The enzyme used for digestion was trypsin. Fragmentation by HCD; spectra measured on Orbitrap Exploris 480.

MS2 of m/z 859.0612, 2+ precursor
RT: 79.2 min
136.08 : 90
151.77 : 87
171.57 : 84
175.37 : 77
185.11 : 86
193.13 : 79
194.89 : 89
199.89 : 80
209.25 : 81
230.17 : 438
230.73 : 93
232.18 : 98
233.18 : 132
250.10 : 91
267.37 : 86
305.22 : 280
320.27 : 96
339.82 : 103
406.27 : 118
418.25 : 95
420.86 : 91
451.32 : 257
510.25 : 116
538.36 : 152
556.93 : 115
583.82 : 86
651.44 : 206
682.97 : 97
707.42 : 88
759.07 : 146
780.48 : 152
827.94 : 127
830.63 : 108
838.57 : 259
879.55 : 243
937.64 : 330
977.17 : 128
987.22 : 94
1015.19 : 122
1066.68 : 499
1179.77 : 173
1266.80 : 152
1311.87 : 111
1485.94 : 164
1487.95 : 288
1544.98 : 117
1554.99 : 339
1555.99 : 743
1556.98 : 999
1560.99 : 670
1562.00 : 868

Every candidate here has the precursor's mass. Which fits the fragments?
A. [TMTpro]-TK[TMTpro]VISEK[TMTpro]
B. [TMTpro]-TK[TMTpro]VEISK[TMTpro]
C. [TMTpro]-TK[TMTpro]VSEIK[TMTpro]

Candidate B, [TMTpro]-TK[TMTpro]VEISK[TMTpro].

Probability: 99%
Peaks accounted for:
- 451.32: y(1)+
- 538.36: y(2)+
- 651.44: y(3)+
- 780.48: y(4)+
- 879.55: y(5)+
- 1311.87: y(6)+
- 406.27: b(1)+
- 838.57: b(2)+
- 937.64: b(3)+
- 1066.68: b(4)+
- 1179.77: b(5)+
- 1266.80: b(6)+
- 305.22: cleaved tag